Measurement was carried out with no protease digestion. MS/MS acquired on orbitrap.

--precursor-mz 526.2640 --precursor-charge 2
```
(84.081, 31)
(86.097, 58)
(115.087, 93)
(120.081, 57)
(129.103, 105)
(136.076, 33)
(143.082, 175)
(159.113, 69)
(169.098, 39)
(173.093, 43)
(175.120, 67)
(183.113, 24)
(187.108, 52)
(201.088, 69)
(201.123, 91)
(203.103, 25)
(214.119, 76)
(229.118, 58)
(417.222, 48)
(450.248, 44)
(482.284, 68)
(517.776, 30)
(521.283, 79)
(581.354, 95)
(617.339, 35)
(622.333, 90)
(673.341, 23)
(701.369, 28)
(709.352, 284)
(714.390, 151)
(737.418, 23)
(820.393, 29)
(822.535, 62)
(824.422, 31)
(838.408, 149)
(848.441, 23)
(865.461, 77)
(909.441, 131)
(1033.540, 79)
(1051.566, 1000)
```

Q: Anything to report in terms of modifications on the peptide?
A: No modifications to list.

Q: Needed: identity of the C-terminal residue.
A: Arginine, i.e. R.

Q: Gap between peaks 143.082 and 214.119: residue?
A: They sit 71.037 apart, and that matches alanine (A) (residue mass 71.037).

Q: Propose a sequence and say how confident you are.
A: AAAESTAFQR (99%)

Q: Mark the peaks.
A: 143.082 is b2 | 838.408 is y7 | 909.441 is y8 | 115.087 is a2 | 622.333 is y5 | 521.283 is y4 | 214.119 is b3 | 175.120 is y1 | 120.081 is F immonium | 450.248 is y3 | 820.393 is y7-18